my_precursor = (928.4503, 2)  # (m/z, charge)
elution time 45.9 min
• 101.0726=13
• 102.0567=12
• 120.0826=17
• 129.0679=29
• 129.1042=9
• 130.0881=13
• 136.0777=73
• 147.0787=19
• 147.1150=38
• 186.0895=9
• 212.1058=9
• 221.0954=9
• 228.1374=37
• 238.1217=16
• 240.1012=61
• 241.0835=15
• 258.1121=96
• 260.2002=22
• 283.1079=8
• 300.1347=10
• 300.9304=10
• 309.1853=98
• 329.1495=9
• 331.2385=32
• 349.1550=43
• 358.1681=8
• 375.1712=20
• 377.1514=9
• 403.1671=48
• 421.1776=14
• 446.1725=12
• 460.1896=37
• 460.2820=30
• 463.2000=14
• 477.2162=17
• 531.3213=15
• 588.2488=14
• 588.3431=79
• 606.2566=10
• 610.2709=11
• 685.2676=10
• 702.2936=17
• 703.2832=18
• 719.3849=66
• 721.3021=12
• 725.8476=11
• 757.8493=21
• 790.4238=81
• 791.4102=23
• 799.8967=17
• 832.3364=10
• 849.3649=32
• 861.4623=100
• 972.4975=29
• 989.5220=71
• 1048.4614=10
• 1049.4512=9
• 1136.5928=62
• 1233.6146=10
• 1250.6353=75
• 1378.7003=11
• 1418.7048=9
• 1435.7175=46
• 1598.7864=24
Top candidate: EQYGQNFQAAMGAEAIK
Estimated probability: 0.99
Modifications: none
Share of listed intensity explained: 81%
Bonds covered: 15 of 16
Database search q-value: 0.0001
Source protein: DNA-directed RNA polymerase subunit beta' (rpoC, A0A2R7ZTM7)
Protein's organism: Carnobacterium divergens
Observed mass: 1854.886 Da
Fragment ions: 101.0726 Imm-Q, 102.0567 a1, 120.0826 Imm-F, 129.0679 GA internal, 129.1042 y1-H2O, 130.0881 y1-NH3, 136.0777 Imm-Y, 147.1150 y1, 186.0895 GQ internal, 221.0954 YG internal, 240.1012 b2-H2O, 241.0835 b2-NH3, 258.1121 b2, 260.2002 y2, 300.1347 GQN internal, 329.1495 GAEA internal, 331.2385 y3, 349.1550 QYG internal, 403.1671 b3-H2O, 421.1776 b3, 460.1896 b4-H2O, 460.2820 y4, 463.2000 YGQN internal, 477.2162 QYGQ internal, 531.3213 y5, 588.2488 b5-H2O, 588.3431 y6, 606.2566 b5, 702.2936 b6-H2O, 703.2832 b6-NH3, 719.3849 y7, 790.4238 y8, 799.8967 y15 2+, 849.3649 b7-H2O, 861.4623 y9, 972.4975 y10-NH3, 989.5220 y10, 1048.4614 b9-H2O, 1049.4512 b9-NH3, 1136.5928 y11, 1233.6146 y12-NH3, 1250.6353 y12, 1378.7003 y13, 1418.7048 y14-NH3, 1435.7175 y14, 1598.7864 y15

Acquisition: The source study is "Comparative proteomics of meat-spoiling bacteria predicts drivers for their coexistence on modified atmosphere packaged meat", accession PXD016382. Conditions of this sample: material: bacterial cells; medium: meat simulation medium; time: exponential growth phase. The protein sample was treated with trypsin for digestion. The instrument was Q Exactive HF-X, and the fragmentation method was HCD.